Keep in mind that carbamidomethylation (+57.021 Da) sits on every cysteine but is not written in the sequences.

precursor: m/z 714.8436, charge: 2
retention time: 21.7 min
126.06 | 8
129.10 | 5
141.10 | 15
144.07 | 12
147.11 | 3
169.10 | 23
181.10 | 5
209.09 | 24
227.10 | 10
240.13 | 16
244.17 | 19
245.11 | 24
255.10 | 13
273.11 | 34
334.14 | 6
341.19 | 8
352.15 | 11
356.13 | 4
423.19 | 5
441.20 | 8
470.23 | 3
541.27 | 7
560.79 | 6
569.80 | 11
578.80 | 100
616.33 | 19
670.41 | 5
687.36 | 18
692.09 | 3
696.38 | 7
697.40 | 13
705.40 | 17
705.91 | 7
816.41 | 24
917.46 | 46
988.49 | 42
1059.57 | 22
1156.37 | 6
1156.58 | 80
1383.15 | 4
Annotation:
147.11,y1
244.17,y2
616.33,y6
687.36,y7
816.41,y8
917.46,y9
988.49,y10
1156.58,y12
578.80,y12^2
273.11,b2
441.20,b4
129.10,y1-H2O
255.10,b2-H2O
352.15,b3-H2O
144.07,a1
245.11,a2
141.10,internal PA-CO
169.10,internal PA
240.13,internal PAA
Call: (+42.01)-ETPAATEAPSSTPK [99%]
Chemical formula: C60H97N15O25
Calculated mass: 1427.6780 Da
Mass error: -3.7 ppm
Matched intensity: 74%
From protein: Brain acid soluble protein 1 (BASP1, P80723)
Precursor neutral mass: 1427.673 Da

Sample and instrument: Material from Homo sapiens was analysed. The proteins underwent trypsin digestion. Ions fragmented via HCD.